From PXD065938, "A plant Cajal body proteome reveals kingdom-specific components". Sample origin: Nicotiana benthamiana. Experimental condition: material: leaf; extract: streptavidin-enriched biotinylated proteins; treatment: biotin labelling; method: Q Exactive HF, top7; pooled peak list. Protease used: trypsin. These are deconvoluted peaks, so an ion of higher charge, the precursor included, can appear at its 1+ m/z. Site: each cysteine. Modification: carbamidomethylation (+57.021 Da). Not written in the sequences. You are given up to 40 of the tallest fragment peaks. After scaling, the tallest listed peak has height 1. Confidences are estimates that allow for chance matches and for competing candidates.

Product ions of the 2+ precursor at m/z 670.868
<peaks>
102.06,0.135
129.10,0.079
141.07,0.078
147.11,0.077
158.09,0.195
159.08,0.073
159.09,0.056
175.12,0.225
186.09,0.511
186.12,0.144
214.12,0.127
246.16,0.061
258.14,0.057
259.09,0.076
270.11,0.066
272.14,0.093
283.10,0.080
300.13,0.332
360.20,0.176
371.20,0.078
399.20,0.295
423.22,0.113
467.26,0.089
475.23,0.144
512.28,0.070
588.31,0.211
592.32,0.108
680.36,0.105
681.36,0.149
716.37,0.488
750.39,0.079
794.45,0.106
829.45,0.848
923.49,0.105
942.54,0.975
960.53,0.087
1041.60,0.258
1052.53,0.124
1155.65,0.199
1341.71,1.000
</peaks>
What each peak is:
175.12,y1
246.16,y2
360.20,y3
475.23,y4
588.31,y5
716.37,y6
829.45,y7
942.54,y8
1041.60,y9
1155.65,y10
186.09,b2
300.13,b3
399.20,b4
512.28,b5
283.10,b3-NH3
158.09,a2
272.14,a3
371.20,a4
186.12,internal-NV-CO
214.12,internal-NV
Call: NANVLLQIDNAR, 0.95
Modifications: none | Molecular formula: C56H97N19O19 | Monoisotopic mass: 1339.7208 Da | Explained intensity: 67% | Bonds covered: 10 of 11 | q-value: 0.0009 | From protein: Keratin, type I cytoskeletal 14 (KRT14, P02533) | Residues: 183-194 | Neutral mass: 1339.721 Da | Residues whose order the peaks leave open: N1-A2